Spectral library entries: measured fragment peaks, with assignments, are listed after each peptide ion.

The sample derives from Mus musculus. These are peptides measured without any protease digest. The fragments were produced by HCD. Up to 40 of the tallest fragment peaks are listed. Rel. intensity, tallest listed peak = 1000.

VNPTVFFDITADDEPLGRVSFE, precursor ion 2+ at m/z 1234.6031
120.081(142) Imm-F
126.023(135)
129.103(138)
171.113(89) int. LG
181.098(278) int. PT-H2O
199.108(136) int. PT
208.064(74)
209.133(85)
214.119(268) b2
260.107(103)
280.166(333) int. PTV-H2O
295.141(105)
298.177(119) int. PTV
319.243(173)
337.253(479)
377.183(78)
394.210(452) b4-H2O
412.220(130) b4
445.245(79) int. PTVF
462.268(1000)
476.252(97)
480.279(123)
493.278(312) b5-H2O
511.289(106) b5
694.354(168) y6
707.341(153) int. PTVFFD
904.491(379) y8
933.212(80)
933.460(114)
1033.533(196) b9
1089.258(102)
1089.594(82)
1148.558(104) y10
1263.588(138) y11
1334.627(180) y12
1435.674(264) b13
1548.758(91) y14
1663.784(104) y15
1810.856(117) y16
1957.927(137) y17
Chance of being right: 0.99

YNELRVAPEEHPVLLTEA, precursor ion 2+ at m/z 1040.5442
110.071(253) Imm-H
115.614(115)
120.081(111)
129.102(318)
136.075(223) Imm-Y
182.081(123)
197.129(172) int. PV
227.103(227) int. PE
231.098(109) int. TE
245.077(109)
285.156(395)
310.213(206) int. PVL
344.182(324) int. LTE
356.229(202)
384.225(249)
423.297(114) int. PVLL
655.829(138)
669.826(452) b11^2+
676.378(742)
718.352(202) b12^2+
742.435(298) y7
753.889(360)
767.886(703) b13^2+
810.431(192)
824.428(1000) b14^2+
846.448(221) b7
880.971(688) b15^2+
922.489(327) b16-H2O^2+
931.494(203) b16^2+
937.491(193)
939.446(135)
939.780(126)
987.011(165) b17-H2O^2+
996.016(318) b17^2+
1031.534(183) precursor-H2O^2+
1059.595(710)
1072.542(120) b9
1174.583(109)
1201.586(277) b10
1338.645(632) b11
Chance of being right: 0.99